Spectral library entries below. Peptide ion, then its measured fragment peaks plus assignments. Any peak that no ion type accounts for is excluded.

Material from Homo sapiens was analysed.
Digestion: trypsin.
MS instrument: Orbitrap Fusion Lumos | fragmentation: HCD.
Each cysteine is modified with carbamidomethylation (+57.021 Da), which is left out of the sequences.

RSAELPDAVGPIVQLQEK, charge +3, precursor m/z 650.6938
155.082 0.124 "internal GP";
183.149 0.169 "internal LP-CO";
211.144 0.089 "internal LP";
213.087 0.168 "internal PD";
228.134 0.062 "internal VQ";
242.150 0.047 "internal QL";
258.145 0.043 "y2-H2O";
268.166 0.095 "internal GPI";
276.155 0.048 "y2";
284.124 0.100 "internal PDA";
310.213 0.028 "internal PIV";
341.219 0.036 "internal IVQ";
367.234 0.040 "internal VGPI";
385.196 0.038 "b7++";
386.204 0.044 "y3-H2O";
387.188 0.056 "y3-NH3";
404.214 0.071 "y3";
420.715 0.066 "b8++";
438.272 0.052 "internal PIVQ";
444.221 0.130 "b4";
477.785 0.224 "y8++";
506.296 0.054 "y9++";
517.299 0.211 "y4";
529.309 0.049 "a5";
551.356 0.034 "internal PIVQL";
557.305 0.493 "b5";
627.347 0.049 "y5-H2O";
628.331 0.089 "y5-NH3";
645.357 0.268 "y5";
744.425 0.587 "y6";
769.384 0.916 "b7";
812.427 0.043 "a8";
840.421 1.000 "b8";
857.509 0.200 "y7";
911.495 0.308 "a9";
939.490 0.381 "b9";
954.562 0.487 "y8";
968.516 0.079 "a10";
996.511 0.475 "b10";
1011.583 0.576 "y9";
1110.650 0.052 "y10"
Match confidence: 99%

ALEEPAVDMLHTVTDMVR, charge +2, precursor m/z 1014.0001
157.133 0.238 "a2";
175.119 0.137 "y1";
185.128 0.316 "b2";
259.092 0.173 "internal EE";
268.165 0.079 "internal PAV";
314.171 0.272 "b3";
383.193 0.186 "internal PAVD";
405.228 0.232 "y3";
443.214 0.130 "b4";
611.304 0.077 "b6";
621.302 0.199 "y5";
710.372 0.078 "b7";
720.371 0.158 "y6";
783.892 0.112 "y14-H2O++";
784.394 0.137 "y14-H2O++ M+1";
792.897 1.000 "y14++";
821.418 0.409 "y7";
848.414 0.173 "y15-H2O++";
857.419 0.143 "y15++";
921.941 0.113 "y16++";
958.477 0.650 "y8";
1004.996 0.130 "parent-H2O++";
1071.561 0.292 "y9";
1202.602 0.314 "y10";
1317.629 0.689 "y11";
1416.696 0.244 "y12";
1487.735 0.194 "y13";
1584.787 0.934 "y14";
1713.829 0.092 "y15"
Match confidence: 99%

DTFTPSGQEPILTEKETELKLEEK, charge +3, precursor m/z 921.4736
185.092 0.030 "internal PS";
189.087 0.058 "a2";
199.071 0.051 "b2-H2O";
217.082 0.106 "b2";
221.128 0.081 "internal TF-CO";
249.123 0.124 "internal TF";
258.145 0.029 "y2-H2O";
276.155 0.048 "y2";
346.140 0.325 "b3-H2O";
364.150 0.108 "b3";
370.172 0.069 "internal PSGQ";
387.187 0.028 "y3-H2O";
405.198 0.046 "y3";
447.188 0.062 "b4-H2O";
465.198 0.166 "b4";
499.215 0.158 "internal PSGQE";
518.282 0.086 "y4";
646.377 0.045 "y5";
759.461 0.041 "y6";
800.423 0.046 "y21+++";
800.758 0.089 "y21+++ M+1";
900.500 0.152 "y15++";
915.470 0.035 "parent-H2O+++";
965.024 0.049 "y16++";
989.550 0.052 "y8";
1057.565 0.118 "y18++";
1101.081 0.152 "y19++";
1118.593 0.069 "y9";
1140.602 0.090 "y20-H2O++";
1141.102 0.155 "y20-NH3++";
1149.607 1.000 "y20++";
1191.625 0.029 "y21-NH3++";
1200.131 0.129 "y21++";
1246.689 0.060 "y10";
1375.732 0.050 "y11";
1476.777 0.098 "y12";
1589.861 0.062 "y13";
1799.998 0.189 "y15"
Match confidence: 99%

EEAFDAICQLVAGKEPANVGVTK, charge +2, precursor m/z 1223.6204
248.160 0.151 "y2";
259.092 0.048 "b2";
312.119 0.047 "b3-H2O";
330.129 0.090 "b3";
334.140 0.076 "internal AFD";
347.229 0.060 "y3";
402.181 0.080 "internal ICQ";
404.250 0.361 "y4";
405.177 0.050 "internal AFDA";
501.249 0.059 "internal CQLV";
503.319 0.132 "y5";
574.215 0.164 "b5-H2O";
592.225 0.076 "b5";
617.362 0.128 "y6";
635.267 0.049 "a6";
645.252 0.198 "b6-H2O";
663.262 0.289 "b6";
748.352 0.063 "a7";
758.336 0.140 "b7-H2O";
776.346 0.218 "b7";
785.452 0.808 "y8";
835.949 0.180 "y16++";
892.491 0.130 "y17++";
896.484 0.085 "y9-H2O";
914.494 0.308 "y9";
928.009 0.303 "y18++";
936.377 0.077 "b8";
985.522 0.104 "y19++";
1042.588 0.138 "y10";
1059.056 0.096 "y20++";
1064.435 0.178 "b9";
1094.575 0.131 "y21++";
1099.610 0.734 "y11";
1153.625 0.053 "y12-NH3";
1159.509 0.115 "b10-H2O";
1170.647 1.000 "y12";
1177.519 0.207 "b10";
1214.612 0.615 "parent-H2O++";
1258.578 0.048 "b11-H2O";
1269.716 0.606 "y13";
1276.589 0.148 "b11";
1347.624 0.088 "b12";
1382.799 0.321 "y14";
1493.834 0.081 "y15-NH3";
1510.858 0.169 "y15";
1643.774 0.101 "b15-H2O";
1653.864 0.087 "y16-NH3";
1661.784 0.373 "b15";
1670.889 0.620 "y16";
1783.974 0.133 "y17";
1829.875 0.059 "b17";
1855.009 0.065 "y18";
1943.912 0.059 "b18";
1970.037 0.062 "y19"
Match confidence: 99%

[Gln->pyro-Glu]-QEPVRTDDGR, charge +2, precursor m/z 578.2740
158.092 0.063 "y1-NH3";
175.119 0.104 "y1";
199.071 0.065 "internal TD-H2O";
215.114 0.043 "y2-NH3";
217.082 0.119 "internal TD";
232.140 1.000 "y2";
338.135 0.054 "b3";
347.167 0.277 "y3";
449.723 0.197 "y8-NH3++";
458.236 0.213 "y8++";
563.242 0.125 "y5";
569.268 0.065 "parent-H2O++";
684.331 0.048 "internal PVRTDD";
702.317 0.114 "y6-NH3";
801.385 0.050 "y7-NH3";
809.379 0.340 "b7";
898.438 0.051 "y8-NH3";
924.405 0.969 "b8";
981.427 0.069 "b9"
Match confidence: 99%

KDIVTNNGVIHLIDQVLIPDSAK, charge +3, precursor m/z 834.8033
201.123 0.214 "y2-NH3";
305.182 0.136 "y3";
517.261 1.000 "y5";
596.328 0.307 "b11++";
630.345 0.168 "y6";
652.869 0.187 "b12++";
743.430 0.162 "y7";
766.925 0.166 "b14++";
830.954 0.150 "b15++";
937.029 0.143 "b17++";
941.504 0.131 "b9";
1024.062 0.130 "y19++";
1054.588 0.294 "b10";
1085.583 0.239 "y10";
1198.665 0.230 "y11";
1311.751 0.155 "y12"
Match confidence: 99%